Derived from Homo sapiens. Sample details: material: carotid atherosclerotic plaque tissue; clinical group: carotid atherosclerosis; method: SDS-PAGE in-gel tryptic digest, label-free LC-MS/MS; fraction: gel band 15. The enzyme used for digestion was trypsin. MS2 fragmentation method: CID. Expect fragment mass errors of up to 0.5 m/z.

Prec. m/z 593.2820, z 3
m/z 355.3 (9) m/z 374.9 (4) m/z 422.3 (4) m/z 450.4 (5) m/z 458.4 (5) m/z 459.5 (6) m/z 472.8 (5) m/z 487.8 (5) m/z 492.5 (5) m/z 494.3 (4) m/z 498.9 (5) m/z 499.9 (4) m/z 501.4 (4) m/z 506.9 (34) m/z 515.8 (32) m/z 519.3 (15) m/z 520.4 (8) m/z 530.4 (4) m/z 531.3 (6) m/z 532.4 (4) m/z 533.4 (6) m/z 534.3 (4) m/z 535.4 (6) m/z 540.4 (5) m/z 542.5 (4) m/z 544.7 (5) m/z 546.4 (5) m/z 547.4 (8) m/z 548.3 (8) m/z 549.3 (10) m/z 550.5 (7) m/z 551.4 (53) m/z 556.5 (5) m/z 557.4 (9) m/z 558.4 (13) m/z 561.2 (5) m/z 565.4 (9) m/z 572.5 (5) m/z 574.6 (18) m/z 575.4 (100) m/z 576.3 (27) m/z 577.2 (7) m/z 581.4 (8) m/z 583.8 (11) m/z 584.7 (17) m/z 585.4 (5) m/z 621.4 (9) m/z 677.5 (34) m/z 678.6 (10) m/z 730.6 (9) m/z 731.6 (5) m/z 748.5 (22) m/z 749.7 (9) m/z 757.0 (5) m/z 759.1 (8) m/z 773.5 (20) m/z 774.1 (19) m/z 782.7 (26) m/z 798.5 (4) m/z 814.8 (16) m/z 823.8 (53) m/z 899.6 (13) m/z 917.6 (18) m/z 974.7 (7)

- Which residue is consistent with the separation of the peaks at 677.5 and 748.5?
  A residue mass of 71.0, that of alanine (A), matches the observed gap of 71.0.

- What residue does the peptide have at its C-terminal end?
  N, asparagine.

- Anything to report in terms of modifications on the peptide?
  None to report.

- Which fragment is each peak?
  519.3: y(4) | 677.5: y(6) +SA | 748.5: y(7) +A | 546.4: y(10)^2+ +ETL | 782.7: y(14)^2+ | 558.4: b(5) | 917.6: b(8) +EET | 459.5: b(8)^2+ | 515.8: b(9)^2+ +L | 551.4: b(10)^2+ +A | 759.1: b(14)^2+ | 823.8: b(15)^2+ +E | 501.4: y(4)-H2O | 730.6: y(7)-H2O | 773.5: y(14)-H2O^2+ | 540.4: b(5)-H2O | 798.5: b(7)-H2O | 506.9: b(9)-H2O^2+ | 621.4: b(12)-H2O^2+ | 678.6: y(6) 13C | 731.6: y(7)-H2O 13C | 749.7: y(7) 13C

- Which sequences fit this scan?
  TIDDLEETLASAKEEN, probability 0.99

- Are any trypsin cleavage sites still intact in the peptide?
  1, namely after K13.

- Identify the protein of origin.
  Isoform 2 of Tropomyosin beta chain (TPM2, P07951-2), residues 252 to 267; the same sequence is also encoded elsewhere (other genes: 1).

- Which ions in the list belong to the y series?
  y4, y6, y7, y10 and y14.